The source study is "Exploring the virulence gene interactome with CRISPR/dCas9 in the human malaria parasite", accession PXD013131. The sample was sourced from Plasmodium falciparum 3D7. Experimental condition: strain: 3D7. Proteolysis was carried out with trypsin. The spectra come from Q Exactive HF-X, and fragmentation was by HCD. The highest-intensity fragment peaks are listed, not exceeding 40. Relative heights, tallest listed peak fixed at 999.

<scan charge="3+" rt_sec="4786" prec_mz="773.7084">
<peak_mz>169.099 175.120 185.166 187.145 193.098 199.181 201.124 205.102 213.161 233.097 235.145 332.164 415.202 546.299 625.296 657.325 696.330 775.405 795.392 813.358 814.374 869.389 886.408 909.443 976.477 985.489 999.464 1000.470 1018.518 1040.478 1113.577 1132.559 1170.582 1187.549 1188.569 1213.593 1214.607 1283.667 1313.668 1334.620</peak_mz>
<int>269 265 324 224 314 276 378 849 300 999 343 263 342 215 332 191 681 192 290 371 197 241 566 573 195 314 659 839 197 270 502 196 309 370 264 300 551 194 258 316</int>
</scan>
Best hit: DDKISVNNVFFMNVANNYSK [fairly high, 90%]
Mass error: +1.4 ppm
Explained intensity: 24%
Bonds covered: 7 of 19
Neutral mass: 2318.103 Da
Ion assignments: y5+ at 625.296; y6+ at 696.330; y7+ at 795.392; b8-NH3+ at 869.389; y8+ at 909.443; b9+ at 985.489; y9+ at 1040.478; b10+ at 1132.559; y10+ at 1187.549; y11+ at 1334.620